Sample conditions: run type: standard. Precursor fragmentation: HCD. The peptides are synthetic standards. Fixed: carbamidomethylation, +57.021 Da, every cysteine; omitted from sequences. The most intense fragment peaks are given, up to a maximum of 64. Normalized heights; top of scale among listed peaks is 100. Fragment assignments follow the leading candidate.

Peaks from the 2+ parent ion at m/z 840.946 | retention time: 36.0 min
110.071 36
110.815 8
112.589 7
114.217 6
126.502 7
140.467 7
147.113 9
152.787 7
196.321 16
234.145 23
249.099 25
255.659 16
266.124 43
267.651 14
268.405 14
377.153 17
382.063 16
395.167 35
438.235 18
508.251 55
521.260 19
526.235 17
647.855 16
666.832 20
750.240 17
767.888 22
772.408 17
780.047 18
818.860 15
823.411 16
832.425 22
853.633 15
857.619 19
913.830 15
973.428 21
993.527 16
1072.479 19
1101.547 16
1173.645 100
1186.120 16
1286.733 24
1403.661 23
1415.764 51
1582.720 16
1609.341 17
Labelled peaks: y1 = 147.113, y3 = 438.235, y9 = 1173.645, y10 = 1286.733, y11 = 1415.764, y12²⁺ = 772.408, b2 = 266.124, b3 = 395.167, b4 = 508.251, b8 = 993.527, b12²⁺ = 767.888, b2-NH3 = 249.099, b3-H2O = 377.153, precursor-NH3²⁺ = 832.425, imm H = 110.071
Sequences that fit:
1. HQEIPFIQHIYQK (99%)
PTMs: none | Molecular formula: C79H117N21O20 | Monoisotopic mass: 1679.8784 Da | Explained intensity: 52% | Bond coverage: 7 of 12 | Neutral mass: 1679.877 Da